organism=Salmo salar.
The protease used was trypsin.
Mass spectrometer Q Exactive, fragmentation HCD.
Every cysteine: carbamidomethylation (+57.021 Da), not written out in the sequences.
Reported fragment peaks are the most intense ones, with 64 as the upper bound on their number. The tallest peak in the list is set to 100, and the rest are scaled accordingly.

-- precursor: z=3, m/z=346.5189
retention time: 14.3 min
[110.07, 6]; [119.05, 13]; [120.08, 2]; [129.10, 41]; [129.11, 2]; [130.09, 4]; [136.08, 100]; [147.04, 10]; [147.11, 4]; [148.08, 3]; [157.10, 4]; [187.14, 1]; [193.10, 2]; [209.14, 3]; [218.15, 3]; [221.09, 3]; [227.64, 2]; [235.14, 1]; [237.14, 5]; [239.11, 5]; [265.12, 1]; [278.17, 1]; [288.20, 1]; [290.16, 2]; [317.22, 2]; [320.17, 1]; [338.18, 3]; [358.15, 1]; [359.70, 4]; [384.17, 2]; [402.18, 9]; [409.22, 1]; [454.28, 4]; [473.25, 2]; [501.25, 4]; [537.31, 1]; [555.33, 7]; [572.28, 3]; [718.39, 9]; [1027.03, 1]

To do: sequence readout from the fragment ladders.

The precursor sits at m/z 346.5189 with charge 3+, so the neutral mass is 1036.535 Da.

y ions read from the C-terminal end; the starting point is water plus a proton (19.018):
y1 147.11: +128.09 = K
y2 218.15: +71.04 = A
y3 317.22: +99.07 = V
y4 454.28: +137.06 = H
y5 555.33: +101.05 = T
y6 718.39: +163.06 = Y
Last y -> MH+ (whole peptide): 319.15 = a gap (could be R + Y, in either order)

Start at 1.007 (a proton) and follow the b series from the N-terminus:
b2 221.09: +220.08 = a gap (could be G + Y, in either order)
b3 320.17: +99.08 = V

Result: [gap 220.08]VYTHVAK, incomplete where a mass is shown.

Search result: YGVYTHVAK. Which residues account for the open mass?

220.08: YG, 220.085 by calculation
The peptide's calculated mass is 1036.534 Da.

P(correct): 99%
Annotation: 110.07 imm H | 129.10 y1-H2O | 130.09 y1-NH3 | 136.08 imm Y | 147.11 y1 | 157.10 internal-GV | 193.10 a2 | 209.14 internal-HV-CO | 218.15 y2 | 221.09 b2 | 227.64 y4(2+) | 237.14 internal-HV | 239.11 internal-TH | 265.12 internal-YT | 278.17 y5(2+) | 317.22 y3 | 320.17 b3 | 338.18 internal-THV | 359.70 y6(2+) | 384.17 internal-YTH-H2O | 402.18 internal-YTH | 409.22 internal-THVA | 454.28 y4 | 501.25 internal-VYTH | 537.31 y5-H2O | 555.33 y5 | 718.39 y6